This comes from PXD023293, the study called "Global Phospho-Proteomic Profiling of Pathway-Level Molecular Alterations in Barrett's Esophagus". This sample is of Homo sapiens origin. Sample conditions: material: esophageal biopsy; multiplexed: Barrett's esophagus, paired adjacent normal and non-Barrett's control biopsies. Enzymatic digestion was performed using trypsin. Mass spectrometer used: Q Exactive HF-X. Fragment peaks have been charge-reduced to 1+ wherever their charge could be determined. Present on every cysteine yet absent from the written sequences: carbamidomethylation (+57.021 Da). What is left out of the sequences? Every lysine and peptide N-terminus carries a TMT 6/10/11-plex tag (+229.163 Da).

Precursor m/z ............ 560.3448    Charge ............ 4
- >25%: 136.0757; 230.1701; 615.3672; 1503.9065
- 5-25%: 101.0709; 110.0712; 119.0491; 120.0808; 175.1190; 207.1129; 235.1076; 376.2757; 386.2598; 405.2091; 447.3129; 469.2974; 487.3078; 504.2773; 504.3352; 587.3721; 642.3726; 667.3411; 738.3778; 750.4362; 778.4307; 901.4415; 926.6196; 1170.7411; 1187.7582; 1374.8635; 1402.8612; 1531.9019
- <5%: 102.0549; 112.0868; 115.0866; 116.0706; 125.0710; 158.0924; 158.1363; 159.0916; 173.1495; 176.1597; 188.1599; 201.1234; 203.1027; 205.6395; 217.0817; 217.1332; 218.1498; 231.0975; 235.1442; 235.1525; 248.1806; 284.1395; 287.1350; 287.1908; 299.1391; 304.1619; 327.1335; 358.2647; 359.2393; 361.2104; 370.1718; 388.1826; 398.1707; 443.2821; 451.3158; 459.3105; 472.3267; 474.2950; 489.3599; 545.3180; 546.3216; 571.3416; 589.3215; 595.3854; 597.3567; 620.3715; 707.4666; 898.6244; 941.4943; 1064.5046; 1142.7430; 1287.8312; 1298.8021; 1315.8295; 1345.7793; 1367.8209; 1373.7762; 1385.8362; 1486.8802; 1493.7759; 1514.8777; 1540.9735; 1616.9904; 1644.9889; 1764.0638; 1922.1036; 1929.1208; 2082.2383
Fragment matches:
101.07 → imm. Q
102.05 → imm. E
112.09 → imm. R-NH3
120.08 → imm. F
230.17 → intact tag
358.26 → y1-H2O
376.28 → y1
447.31 → y2
472.33 → b4++
707.47 → y4
926.62 → b4-NH3
1170.74 → b6-NH3
1187.76 → b6
1287.83 → a7
1298.80 → b7-NH3
1315.83 → b7
1374.86 → a8
1385.84 → b8-NH3
1402.86 → b8
1503.91 → a9
1514.88 → b9-NH3
1531.90 → b9
1616.99 → a10
1644.99 → b10
Peptide candidates:
1. KLSRPFQSEIFAK, 99%
Modified residues: only the fixed ones | Precursor mass error: -0.2 ppm | Share of listed intensity explained: 34% | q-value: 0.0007 | Protein's organism: Homo sapiens | Measured neutral mass: 2237.350 Da | Residues whose order the peaks leave open: K1-R4, P5-F6